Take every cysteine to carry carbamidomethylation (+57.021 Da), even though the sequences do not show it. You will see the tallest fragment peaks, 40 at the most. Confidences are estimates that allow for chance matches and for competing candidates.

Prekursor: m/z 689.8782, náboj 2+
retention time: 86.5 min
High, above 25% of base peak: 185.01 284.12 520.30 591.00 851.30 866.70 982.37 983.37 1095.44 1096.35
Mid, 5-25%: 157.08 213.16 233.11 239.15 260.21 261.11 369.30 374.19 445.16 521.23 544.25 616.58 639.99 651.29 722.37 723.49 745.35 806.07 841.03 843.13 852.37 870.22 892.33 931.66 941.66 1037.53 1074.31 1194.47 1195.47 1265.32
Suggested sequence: IAVLMEAMPYIK [confident]
PTMs: none | Mass error: +1.3 ppm | Matched intensity: 66% | Cleavages seen: 8 of 11 | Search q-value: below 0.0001 | Source protein: Acetylglutamate kinase (argB, D6GTX9) | Protein's organism: Filifactor alocis
Assignments:
  157.08 a2
  185.01 b2
  260.21 y2
  284.12 b3
  520.30 y4
  521.23 y4 M+1
  651.29 y5
  722.37 y6
  851.30 y7
  852.37 y7 M+1
  982.37 y8
  983.37 y8 M+1
  1095.44 y9
  1096.35 y9 M+1
  1194.47 y10
  1195.47 y10 M+1

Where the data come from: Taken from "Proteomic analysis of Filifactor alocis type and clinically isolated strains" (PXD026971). This sample is of Filifactor alocis origin. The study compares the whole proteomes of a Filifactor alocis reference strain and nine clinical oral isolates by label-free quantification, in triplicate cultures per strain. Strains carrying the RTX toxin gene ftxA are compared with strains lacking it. Sample details: material: cells; medium: fastidious anaerobe agar; time: 3 days; extract: tryptic digest (PreOmics iST). Cleaved with trypsin. Which instrument and fragmentation? Orbitrap Fusion and HCD. MS2 resolution: low (0.5 m/z tolerance).